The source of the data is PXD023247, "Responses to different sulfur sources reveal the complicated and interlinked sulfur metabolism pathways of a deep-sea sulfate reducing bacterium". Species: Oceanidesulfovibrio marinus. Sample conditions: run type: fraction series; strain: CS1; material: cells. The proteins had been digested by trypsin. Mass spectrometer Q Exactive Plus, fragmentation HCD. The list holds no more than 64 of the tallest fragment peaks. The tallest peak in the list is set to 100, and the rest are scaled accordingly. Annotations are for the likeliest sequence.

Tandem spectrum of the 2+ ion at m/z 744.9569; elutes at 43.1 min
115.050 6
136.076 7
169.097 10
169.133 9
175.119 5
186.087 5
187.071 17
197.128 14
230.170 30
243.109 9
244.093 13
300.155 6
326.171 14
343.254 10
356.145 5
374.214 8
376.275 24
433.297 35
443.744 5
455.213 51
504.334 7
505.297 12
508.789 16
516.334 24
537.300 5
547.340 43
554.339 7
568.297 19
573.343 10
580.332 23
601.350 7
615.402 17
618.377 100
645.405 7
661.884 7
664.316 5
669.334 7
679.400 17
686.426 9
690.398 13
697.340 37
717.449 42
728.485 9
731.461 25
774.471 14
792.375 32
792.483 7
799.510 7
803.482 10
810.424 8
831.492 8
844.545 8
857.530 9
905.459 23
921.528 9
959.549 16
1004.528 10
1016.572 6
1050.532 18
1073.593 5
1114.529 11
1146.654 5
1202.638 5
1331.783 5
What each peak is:
- 376.275: y1 +K[+229.1629]
- 433.297: y2 +G
- 504.334: y3 +A
- 690.398: y5 +GE
- 803.482: y6 +I
- 1146.654: y9 +TEI
- 343.254: b1 +[+229.1629]-L
- 573.343: b3 +TE
- 686.426: b4 +I
- 799.510: b5 +I
- 230.170: intact tag
Possible peptides:
1) [+229.1629]-LTEIIGEAGK[+229.1629], probable
Chemical formula: C61[13C]8H119N13[15N]2O20
Calculated monoisotopic mass: 1487.8965 Da
Error: +1.9 ppm
Intensity explained: 17%
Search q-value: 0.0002
Source protein: Argininosuccinate lyase (argH, A0ABX6NEH3)
Species: Oceanidesulfovibrio marinus
Neutral mass: 1487.899 Da
Residues the ladder does not order: T2-E3, G6-E7
Looks chimeric with: [+229.1629]-GAFIVGGQGGEGELLANGK[+229.1629], 3+, precursor 744.75. Ions: b3 505.297, y3 547.340, b4 618.377, b5 717.449, y5 731.461, b6 774.471, b7 831.492, y6 844.545, b8 959.549, b9 1016.572, b10 1073.593, b11 1202.638